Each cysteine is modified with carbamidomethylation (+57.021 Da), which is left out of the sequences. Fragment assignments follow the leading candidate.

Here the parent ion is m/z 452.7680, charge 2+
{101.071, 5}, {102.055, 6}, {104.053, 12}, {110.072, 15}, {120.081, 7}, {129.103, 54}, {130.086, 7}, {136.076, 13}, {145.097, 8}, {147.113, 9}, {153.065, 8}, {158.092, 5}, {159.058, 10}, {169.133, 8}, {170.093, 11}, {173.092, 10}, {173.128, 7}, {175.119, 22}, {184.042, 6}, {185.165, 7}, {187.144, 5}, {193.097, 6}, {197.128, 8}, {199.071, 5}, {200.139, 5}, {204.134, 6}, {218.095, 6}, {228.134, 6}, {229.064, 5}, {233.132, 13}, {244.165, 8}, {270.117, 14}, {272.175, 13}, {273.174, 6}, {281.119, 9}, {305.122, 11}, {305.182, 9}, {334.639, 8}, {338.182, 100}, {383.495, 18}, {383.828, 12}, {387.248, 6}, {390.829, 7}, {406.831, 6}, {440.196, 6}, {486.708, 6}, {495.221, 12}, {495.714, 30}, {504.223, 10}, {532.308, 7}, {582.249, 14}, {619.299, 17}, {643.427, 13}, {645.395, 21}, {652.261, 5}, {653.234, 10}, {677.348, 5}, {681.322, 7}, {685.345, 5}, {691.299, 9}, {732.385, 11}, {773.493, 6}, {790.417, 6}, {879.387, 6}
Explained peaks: 147.113 (y1), 204.134 (y2), 305.182 (y3), 532.308 (y5), 645.395 (y6), 773.493 (y7), 387.248 (y7++), 129.103 (y1-H2O), 130.086 (y1-NH3), 104.053 (imm(M))
Sequences that fit:
1) MKINITGK: 0.90
Chemical formula: C39H73N11O11S; Precursor error: +0.3 ppm; Intensity explained: 19%; Taxon: Vibrio cholerae; Order not fixed by the main ion series: N4-I5

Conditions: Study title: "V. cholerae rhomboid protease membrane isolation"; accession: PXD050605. The sample analysed here came from Vibrio cholerae O1 biovar El Tor str. N16961. Sample conditions: strain: N16961; material: membrane fraction; fraction: gel band 10. The digestion used trypsin. The spectra were recorded on Orbitrap Fusion Lumos.